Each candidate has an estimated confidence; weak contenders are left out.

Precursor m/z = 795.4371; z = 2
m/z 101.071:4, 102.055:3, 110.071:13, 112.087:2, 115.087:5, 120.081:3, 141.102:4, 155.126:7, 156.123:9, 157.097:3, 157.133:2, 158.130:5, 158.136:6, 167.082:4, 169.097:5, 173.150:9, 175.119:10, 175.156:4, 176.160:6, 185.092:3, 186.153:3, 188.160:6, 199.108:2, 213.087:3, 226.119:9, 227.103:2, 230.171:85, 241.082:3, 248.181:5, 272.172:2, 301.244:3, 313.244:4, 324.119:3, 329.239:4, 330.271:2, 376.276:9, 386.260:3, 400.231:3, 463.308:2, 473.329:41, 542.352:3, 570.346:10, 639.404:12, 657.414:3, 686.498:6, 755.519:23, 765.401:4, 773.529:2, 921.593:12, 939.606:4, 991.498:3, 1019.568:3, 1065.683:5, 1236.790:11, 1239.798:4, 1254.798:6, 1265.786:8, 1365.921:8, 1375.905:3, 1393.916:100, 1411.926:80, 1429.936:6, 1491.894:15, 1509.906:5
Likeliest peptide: [+229.1629]-VK[+229.1629]S[+79.9663]PS[+79.9663]PK[+229.1629]
Reliability: firm
Modifications: a TMT 6/10/11-plex tag on the N-terminus, a TMT 6/10/11-plex tag on K2, phosphorylation on S3, phosphorylation on S5 and a TMT 6/10/11-plex tag on K7
Elemental formula: C57[13C]12H121N12[15N]3O22P2
Theoretical neutral mass: 1588.8599 Da
Intensity explained: 30%
Bond coverage: 4 of 6
Protein: U2 snRNP-associated SURP motif-containing protein (U2SURP, O15042)
Residues: 944-950
Explained peaks: 230.17 is tag ion, 301.24 is a1, 329.24 is b1, 376.28 is y1, 473.33 is y2, 542.35 is y3-98, 639.40 is y4-98, 686.50 is b2, 755.52 is b3-98, 1019.57 is b5-98

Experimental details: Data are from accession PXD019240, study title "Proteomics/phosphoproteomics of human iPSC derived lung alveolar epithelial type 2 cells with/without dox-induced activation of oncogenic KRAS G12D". Species: Homo sapiens. Proteins were subjected to digestion with trypsin. The data come from Q Exactive HF-X. Processing: isotope clusters collapsed and converted to charge 1; other peaks left as measured.